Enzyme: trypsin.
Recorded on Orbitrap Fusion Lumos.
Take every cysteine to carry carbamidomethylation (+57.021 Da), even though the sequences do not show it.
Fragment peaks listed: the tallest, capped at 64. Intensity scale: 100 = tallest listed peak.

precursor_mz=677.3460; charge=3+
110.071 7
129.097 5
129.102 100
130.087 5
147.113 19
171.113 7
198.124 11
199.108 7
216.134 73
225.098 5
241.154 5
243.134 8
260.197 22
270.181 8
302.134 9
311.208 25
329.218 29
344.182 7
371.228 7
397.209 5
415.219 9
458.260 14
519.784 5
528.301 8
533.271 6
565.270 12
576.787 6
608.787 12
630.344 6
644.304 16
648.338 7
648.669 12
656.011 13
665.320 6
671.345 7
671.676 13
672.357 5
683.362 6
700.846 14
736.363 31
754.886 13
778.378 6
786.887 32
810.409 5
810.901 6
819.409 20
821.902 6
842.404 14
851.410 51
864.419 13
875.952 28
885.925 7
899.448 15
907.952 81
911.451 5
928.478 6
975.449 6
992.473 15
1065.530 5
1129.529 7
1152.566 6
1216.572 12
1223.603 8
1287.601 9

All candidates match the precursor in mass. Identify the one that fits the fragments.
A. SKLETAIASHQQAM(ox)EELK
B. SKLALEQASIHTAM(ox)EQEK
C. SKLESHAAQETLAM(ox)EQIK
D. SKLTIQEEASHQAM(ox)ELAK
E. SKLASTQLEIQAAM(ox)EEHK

Result: A, SKLETAIASHQQAM(ox)EELK. Matched b and y ions stand at 23 for A, 5 for B, 11 for C, 5 for D and 5 for E.

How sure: 0.99
Fragment ions: y(1) (147.113), y(2) (260.197), y(5) (665.320), y(6) (736.363), y(7) (864.419), y(8) (992.473), y(9) (1129.529), y(9) 2+ (565.270), y(10) (1216.572), y(10) 2+ (608.787), y(11) (1287.601), y(11) 2+ (644.304), y(12) 2+ (700.846), y(14) 2+ (786.887), y(15) 2+ (851.410), y(16) 2+ (907.952), y(17) 3+ (648.338), b(2) (216.134), b(3) (329.218), b(4) (458.260), b(6) (630.344), b(10) 2+ (519.784), b(13) 2+ (683.362), b(16) 2+ (885.925), y(1)-H2O (129.102), y(1)-NH3 (130.087), y(3)-H2O (371.228), y(6)-CH4SO (672.357), y(8)-CH4SO (928.478), y(8)-NH3 (975.449), y(9)-CH4SO (1065.530), y(9)-CH4SO 2+ (533.271), y(10)-CH4SO (1152.566), y(10)-CH4SO 2+ (576.787), y(11)-CH4SO (1223.603), y(14)-CH4SO 2+ (754.886), y(14)-NH3 2+ (778.378), y(15)-CH4SO 2+ (819.409), y(15)-H2O 2+ (842.404), y(16)-CH4SO 2+ (875.952), y(16)-NH3 2+ (899.448), b(2)-H2O (198.124), b(2)-NH3 (199.108), b(3)-H2O (311.208), prec-CH4SO 3+ (656.011), prec-H2O 3+ (671.345), prec-NH3 3+ (671.676), SH internal (225.098), LE internal (243.134), ETA internal (302.134), LET internal (344.182), LETA internal (415.219), immonium H (110.071), y(17) 3+ M+1 (648.669)